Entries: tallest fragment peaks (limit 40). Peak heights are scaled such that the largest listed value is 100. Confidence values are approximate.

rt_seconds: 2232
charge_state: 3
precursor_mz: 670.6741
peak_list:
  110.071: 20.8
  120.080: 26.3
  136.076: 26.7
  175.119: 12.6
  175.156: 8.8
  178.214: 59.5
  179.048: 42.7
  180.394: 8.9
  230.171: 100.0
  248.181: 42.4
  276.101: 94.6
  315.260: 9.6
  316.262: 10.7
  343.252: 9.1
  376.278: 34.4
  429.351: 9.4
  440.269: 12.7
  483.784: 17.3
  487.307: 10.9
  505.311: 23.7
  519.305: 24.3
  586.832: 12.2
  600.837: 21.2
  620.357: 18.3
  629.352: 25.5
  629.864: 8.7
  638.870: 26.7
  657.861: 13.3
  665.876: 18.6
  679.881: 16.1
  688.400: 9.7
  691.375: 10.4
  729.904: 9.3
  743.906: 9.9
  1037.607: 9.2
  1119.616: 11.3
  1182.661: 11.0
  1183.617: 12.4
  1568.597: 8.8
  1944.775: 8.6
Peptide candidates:
#1 [TMT6plex]-K[TMT6plex]YESAYGTQFTPC[Carbamidomethyl], confident
Modified residues: a TMT 6/10/11-plex tag on the N-terminus, a TMT 6/10/11-plex tag on K1 and carbamidomethylation on C13; Chemical formula: C85[13C]8H138N18[15N]2O27S; Calculated mass: 2008.9970 Da; Mass error: +1.7 ppm; Backbone bonds with an ion: 9 of 12; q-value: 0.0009; Taxon: Mus musculus; Measured neutral mass: 2009.000 Da; Peptide ends: one end was not made by the enzyme; Stretches of unproven order: K1-E3, F10-T11
Fragment assignments: immonium F 120.080, immonium Y 136.076, y1 179.048, cleaved tag 230.171, y2 276.101, b3++ 440.269, b4++ 483.784, b5++ 519.305, b6++ 600.837, b7++ 629.352, b8++ 679.881, b9++ 743.906, b5 1037.607, b6-H2O 1182.661, b6-NH3 1183.617

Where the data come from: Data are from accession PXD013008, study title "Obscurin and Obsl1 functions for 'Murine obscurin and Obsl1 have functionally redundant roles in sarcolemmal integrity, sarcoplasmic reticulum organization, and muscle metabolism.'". Species: Mus musculus. Recorded for this sample: run type: fraction series; material: soleus muscle. The digesting enzyme was trypsin. Peptides were fragmented with HCD and the spectra were recorded on LTQ Orbitrap Elite.